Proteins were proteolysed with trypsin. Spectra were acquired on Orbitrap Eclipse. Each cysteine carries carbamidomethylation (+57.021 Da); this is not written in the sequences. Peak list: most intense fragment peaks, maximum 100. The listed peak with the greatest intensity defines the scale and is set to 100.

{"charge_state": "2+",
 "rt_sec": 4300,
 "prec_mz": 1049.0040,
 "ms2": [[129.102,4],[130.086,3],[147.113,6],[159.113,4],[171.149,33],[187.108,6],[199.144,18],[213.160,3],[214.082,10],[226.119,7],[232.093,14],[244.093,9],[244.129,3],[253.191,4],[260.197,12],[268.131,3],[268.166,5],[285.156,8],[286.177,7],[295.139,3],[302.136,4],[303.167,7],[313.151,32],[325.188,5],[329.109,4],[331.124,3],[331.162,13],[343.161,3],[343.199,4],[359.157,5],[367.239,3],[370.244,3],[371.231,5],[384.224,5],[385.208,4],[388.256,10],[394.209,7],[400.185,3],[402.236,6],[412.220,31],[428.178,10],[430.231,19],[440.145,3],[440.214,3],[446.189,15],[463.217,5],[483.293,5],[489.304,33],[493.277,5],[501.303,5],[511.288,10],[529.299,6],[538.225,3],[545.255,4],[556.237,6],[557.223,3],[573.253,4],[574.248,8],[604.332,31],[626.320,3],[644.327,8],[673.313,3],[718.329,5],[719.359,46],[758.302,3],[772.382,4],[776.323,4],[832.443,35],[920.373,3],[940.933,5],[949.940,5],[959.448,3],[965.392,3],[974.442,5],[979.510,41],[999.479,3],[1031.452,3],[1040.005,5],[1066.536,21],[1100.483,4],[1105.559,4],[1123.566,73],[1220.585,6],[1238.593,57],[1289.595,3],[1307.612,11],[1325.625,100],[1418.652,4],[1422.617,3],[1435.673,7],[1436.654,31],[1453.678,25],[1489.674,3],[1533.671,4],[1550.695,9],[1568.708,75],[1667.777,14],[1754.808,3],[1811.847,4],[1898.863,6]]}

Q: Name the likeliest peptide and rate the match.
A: VVSGSVDQSDGSFLDDTQLK
ID confidence: 99%

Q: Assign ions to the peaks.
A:
- 147.113: y1
- 260.197: y2
- 388.256: y3
- 489.304: y4
- 604.332: y5
- 719.359: y6
- 832.443: y7
- 979.510: y8
- 1066.536: y9
- 1123.566: y10
- 1238.593: y11
- 1325.625: y12
- 1453.678: y13
- 1568.708: y14
- 1667.777: y15
- 1754.808: y16
- 1811.847: y17
- 1898.863: y18
- 949.940: y18^2+
- 999.479: y19^2+
- 199.144: b2
- 286.177: b3
- 343.199: b4
- 430.231: b5
- 529.299: b6
- 644.327: b7
- 772.382: b8
- 974.442: b10
- 129.102: y1-H2O
- 130.086: y1-NH3
- 370.244: y3-H2O
- 371.231: y3-NH3
- 1105.559: y10-H2O
- 1220.585: y11-H2O
- 1307.612: y12-H2O
- 1435.673: y13-H2O
- 1436.654: y13-NH3
- 1550.695: y14-H2O
- 940.933: y18-H2O^2+
- 268.166: b3-H2O
- 325.188: b4-H2O
- 412.220: b5-H2O
- 511.288: b6-H2O
- 626.320: b7-H2O
- 1100.483: b12-H2O
- 171.149: a2
- 402.236: a5
- 501.303: a6
- 1040.005: parent-H2O^2+
- 159.113: int VS-CO
- 187.108: int VS
- 214.082: int SGS-H2O
- 226.119: int VSG-H2O
- 232.093: int SGS
- 244.093: int DQ
- 244.129: int VSG
- 302.136: int SVD
- 331.124: int DQS
- 331.162: int VSGS
- 343.161: int VDQ
- 359.157: int GSVD
- 463.217: int SFLD

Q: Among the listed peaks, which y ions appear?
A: y1, y2, y3, y4, y5, y6, y7, y8, y9, y10, y11, y12, y13, y14, y15, y16, y17, y18 and y19.

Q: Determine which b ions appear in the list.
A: b2, b3, b4, b5, b6, b7, b8 and b10.

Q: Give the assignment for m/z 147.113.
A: The m/z 147.113 peak is y1, meaning the last residue (K), charge 1+.